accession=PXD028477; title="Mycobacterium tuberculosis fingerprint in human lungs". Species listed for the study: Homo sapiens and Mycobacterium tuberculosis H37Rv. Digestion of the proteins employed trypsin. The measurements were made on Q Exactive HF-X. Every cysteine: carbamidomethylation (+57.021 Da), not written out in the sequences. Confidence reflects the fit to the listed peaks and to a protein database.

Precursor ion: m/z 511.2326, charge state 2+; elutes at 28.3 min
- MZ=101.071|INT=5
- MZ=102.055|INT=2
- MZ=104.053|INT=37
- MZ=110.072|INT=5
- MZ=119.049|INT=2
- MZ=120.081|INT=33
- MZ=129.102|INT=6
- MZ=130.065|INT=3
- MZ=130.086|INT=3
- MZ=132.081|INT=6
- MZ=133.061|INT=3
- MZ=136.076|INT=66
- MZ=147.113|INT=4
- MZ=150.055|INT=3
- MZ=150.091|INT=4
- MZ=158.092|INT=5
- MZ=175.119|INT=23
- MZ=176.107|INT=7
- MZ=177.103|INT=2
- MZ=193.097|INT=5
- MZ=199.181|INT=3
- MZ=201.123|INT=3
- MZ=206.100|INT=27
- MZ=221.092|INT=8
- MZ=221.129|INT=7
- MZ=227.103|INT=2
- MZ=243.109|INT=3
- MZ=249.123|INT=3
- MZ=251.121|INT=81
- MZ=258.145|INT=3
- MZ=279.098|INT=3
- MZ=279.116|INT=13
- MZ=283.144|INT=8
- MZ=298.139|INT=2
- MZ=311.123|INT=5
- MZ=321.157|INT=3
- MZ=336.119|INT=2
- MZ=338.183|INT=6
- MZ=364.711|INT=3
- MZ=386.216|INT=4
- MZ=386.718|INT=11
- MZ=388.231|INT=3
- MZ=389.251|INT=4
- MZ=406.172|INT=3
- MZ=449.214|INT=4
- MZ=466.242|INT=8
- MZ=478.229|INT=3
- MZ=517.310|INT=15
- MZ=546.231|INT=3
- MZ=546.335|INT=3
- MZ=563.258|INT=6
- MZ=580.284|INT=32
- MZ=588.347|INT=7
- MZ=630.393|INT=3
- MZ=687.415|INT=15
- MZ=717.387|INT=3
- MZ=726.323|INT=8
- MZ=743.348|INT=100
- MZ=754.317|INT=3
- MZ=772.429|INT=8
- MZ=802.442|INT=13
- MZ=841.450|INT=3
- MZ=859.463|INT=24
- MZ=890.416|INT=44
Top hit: MFYNQYR
Certainty: 0.99
Modified residues: none | Molecular formula: C47H64N12O12S | Calculated mass: 1020.4487 Da | Bonds covered: 6 of 6 | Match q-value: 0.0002 | Protein match: MPT51/MPB51 antigen (mpt51, P9WQN7) | Protein positions: 255-261 | Protein's organism: Mycobacterium tuberculosis | Order not fixed by the main ion series: none
Fragment annotation: 743.348 -> y5+; 251.121 -> a2+; 136.076 -> imm. Y; 890.416 -> y6+; 104.053 -> imm. M; 120.081 -> imm. F; 580.284 -> y4+; 175.119 -> y1+; 279.116 -> b2+; 466.242 -> y3+; 726.323 -> y5-NH3+; 563.258 -> y4-NH3+; 338.183 -> y2+; 101.071 -> imm. Q; 158.092 -> y1-NH3+; 449.214 -> y3-NH3+; 406.172 -> int YNQ; 321.157 -> y2-NH3+; 243.109 -> int NQ
Looks chimeric with: YGDGIQLTR (2+), giving 221.092 -> b2+; 336.119 -> b3+; 389.251 -> y3+; 517.310 -> y4+; 630.393 -> y5+; 687.415 -> y6+; 802.442 -> y7+; 859.463 -> y8+